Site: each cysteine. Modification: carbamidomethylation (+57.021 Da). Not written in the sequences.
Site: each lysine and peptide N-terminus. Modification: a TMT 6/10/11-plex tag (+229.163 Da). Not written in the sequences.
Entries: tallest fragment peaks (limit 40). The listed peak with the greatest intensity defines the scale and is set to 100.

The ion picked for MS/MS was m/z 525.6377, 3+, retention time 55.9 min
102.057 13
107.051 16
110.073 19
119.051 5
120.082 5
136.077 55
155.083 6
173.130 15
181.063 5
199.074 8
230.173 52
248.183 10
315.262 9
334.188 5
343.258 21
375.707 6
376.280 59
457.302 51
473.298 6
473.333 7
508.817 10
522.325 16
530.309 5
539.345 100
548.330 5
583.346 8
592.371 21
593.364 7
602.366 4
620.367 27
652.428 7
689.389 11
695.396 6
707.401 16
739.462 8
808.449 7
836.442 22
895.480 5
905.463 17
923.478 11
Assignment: INYSESLYK - secure, 99%
Formula: C67[13C]8H117N13[15N]2O21
Theoretical neutral mass: 1573.8758 Da
Mass error: +9.8 ppm
Intensity explained: 75%
Cleavages seen: 8 of 8
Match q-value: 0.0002
From protein: Nebulin (Neb, A0A571BF58)
Protein positions: 3232-3240
Precursor neutral mass: 1573.891 Da
Residues the ladder does not order: none
Matched peaks:
ion	m/z
immonium E	102.057
immonium Y	136.077
cleaved tag	230.173
a1	315.262
b1	343.258
y1	376.280
b2	457.302
y2	539.345
a3	592.371
b3	620.367
y3	652.428
b4-H2O	689.389
b4	707.401
y4	739.462
a5	808.449
b5	836.442
a6	895.480
b6-H2O	905.463
b6	923.478

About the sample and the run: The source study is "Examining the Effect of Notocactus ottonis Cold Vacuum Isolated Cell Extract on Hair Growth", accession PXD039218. The sample: organism: Mus musculus; material: skin; treatment: vehicle (propylene glycol, ethanol, water); time: 1 week; fraction: 4. Cleavage enzyme: trypsin. Mass spectrometer Q Exactive, fragmentation HCD.